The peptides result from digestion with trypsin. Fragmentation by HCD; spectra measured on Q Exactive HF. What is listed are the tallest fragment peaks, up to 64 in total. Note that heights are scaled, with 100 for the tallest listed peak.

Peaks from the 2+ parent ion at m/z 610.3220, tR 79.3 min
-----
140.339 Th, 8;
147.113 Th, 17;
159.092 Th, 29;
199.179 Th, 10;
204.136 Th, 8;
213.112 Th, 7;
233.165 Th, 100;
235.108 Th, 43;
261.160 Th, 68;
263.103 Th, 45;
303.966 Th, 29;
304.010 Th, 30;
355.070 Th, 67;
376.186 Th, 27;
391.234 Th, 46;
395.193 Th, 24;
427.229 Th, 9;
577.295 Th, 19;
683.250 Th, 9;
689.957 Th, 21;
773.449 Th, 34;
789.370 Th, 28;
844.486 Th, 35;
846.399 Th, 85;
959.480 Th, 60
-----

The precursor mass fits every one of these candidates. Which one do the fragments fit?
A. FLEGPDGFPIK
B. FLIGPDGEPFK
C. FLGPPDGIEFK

B
Matching the b and y ions to the spectrum gives 3 for A, 8 for B and 3 for C.

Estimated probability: 99%
Interpreted peaks:
147.113 y(1)
233.165 a(2)
261.160 b(2)
391.234 y(3)
395.193 y(7)²⁺
577.295 y(5)
789.370 y(7)
846.399 y(8)
959.480 y(9)